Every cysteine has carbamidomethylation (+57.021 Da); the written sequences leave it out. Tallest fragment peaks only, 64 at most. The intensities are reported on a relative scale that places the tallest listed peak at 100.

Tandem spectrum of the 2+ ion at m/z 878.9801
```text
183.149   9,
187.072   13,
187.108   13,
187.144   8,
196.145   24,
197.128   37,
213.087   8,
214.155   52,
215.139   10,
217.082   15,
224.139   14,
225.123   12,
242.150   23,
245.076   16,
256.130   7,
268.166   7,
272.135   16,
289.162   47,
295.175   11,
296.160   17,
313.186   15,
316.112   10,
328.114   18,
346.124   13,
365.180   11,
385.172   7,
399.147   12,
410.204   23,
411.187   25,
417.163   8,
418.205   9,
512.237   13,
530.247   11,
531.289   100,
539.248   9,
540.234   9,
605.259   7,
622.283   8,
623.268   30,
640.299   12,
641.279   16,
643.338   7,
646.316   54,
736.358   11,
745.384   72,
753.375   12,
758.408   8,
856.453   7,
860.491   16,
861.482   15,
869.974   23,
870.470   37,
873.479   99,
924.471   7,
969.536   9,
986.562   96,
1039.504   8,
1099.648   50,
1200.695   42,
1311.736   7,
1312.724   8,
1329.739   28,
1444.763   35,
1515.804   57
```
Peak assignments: 187.072 is int. AD | 187.144 is int. TL-28 | 197.128 is int. TL-18 | 214.155 is a2 | 215.139 is int. TL | 217.082 is int. DE-28 | 224.139 is b2-18 | 225.123 is b2-17 | 242.150 is b2 | 245.076 is int. DE | 272.135 is y2-17 | 289.162 is y2 | 295.175 is b3-18 | 296.160 is b3-17 | 313.186 is b3 | 316.112 is int. ADE | 328.114 is int. DET-18 | 346.124 is int. DET | 410.204 is b4-18 | 411.187 is b4-17 | 417.163 is int. ADET | 418.205 is y3 | 531.289 is y4 | 539.248 is b5-18 | 540.234 is b5-17 | 640.299 is b6-18 | 641.279 is b6-17 | 646.316 is y5 | 745.384 is y6 | 753.375 is b7-18 | 758.408 is y13^2+ | 856.453 is y7-17 | 869.974 is precursor-18^2+ | 870.470 is precursor-17^2+ | 873.479 is y7 | 969.536 is y8-17 | 986.562 is y8 | 1099.648 is y9 | 1200.695 is y10 | 1311.736 is y11-18 | 1329.739 is y11 | 1444.763 is y12 | 1515.804 is y13
Suggested sequence: QLADETLLKVDLENR
ID confidence: near certain
Mods: none
Molecular formula: C75H129N21O27
Precursor mass error: +5.1 ppm
Bonds covered: 12 of 14
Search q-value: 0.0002
Source protein: Lamin-B1 (LMNB1, P20700)
Residues: 183-197
Measured neutral mass: 1755.946 Da
Residues whose order the peaks leave open: Q1-L2, N14-R15

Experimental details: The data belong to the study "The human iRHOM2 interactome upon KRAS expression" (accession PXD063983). Origin (species): Homo sapiens. Sample details: material: cells (anti-HA immunoprecipitate); genotype: empty vector; treatment: GFP control; medium: DMEM high glucose with 10% FBS; extract: anti-HA pull-down, on-bead tryptic digest. The protease used was trypsin. MS2 spectra: HCD, acquired on Q Exactive.